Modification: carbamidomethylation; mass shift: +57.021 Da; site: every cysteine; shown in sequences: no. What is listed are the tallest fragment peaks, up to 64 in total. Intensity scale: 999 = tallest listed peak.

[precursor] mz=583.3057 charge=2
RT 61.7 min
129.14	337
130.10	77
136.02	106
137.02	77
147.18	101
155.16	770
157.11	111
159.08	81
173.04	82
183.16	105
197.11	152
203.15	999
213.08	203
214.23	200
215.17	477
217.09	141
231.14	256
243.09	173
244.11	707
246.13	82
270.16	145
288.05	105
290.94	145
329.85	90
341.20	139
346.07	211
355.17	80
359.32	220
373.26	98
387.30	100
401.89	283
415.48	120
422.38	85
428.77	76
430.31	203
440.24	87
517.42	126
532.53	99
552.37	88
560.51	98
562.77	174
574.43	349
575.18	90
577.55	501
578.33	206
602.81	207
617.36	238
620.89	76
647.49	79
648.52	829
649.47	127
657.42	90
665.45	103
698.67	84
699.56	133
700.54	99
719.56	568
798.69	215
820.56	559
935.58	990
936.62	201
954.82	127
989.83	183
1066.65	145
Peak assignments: 246.13: y2 +AR; 359.32: y3 +L; 430.31: y4 +A; 577.55: y5 +F; 648.52: y6 +A; 719.56: y7 +A; 820.56: y8 +T; 935.58: y9 +D; 1066.65: y10 +M; 231.14: b2 +VM; 346.07: b3 +D; 157.11: y1-H2O; 213.08: b2-H2O; 203.15: a2; 574.43: prec-H2O++; 649.47: y6 M+1; 936.62: y9 M+1
Call: VMDTAAFALAR, probability 99%
PTMs: none; Monoisotopic mass: 1164.5961 Da; Precursor mass error: +0.6 ppm; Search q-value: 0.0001; Protein's organism: Methylorubrum extorquens

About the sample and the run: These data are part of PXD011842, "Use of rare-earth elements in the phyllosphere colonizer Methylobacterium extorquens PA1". Source organism: Methylorubrum extorquens PA1. Enzymatic digestion was performed using trypsin. The peptide ions were fragmented by HCD; the mass spectrometer was Orbitrap Fusion. Low-resolution MS/MS; allow 0.5 m/z on fragment masses.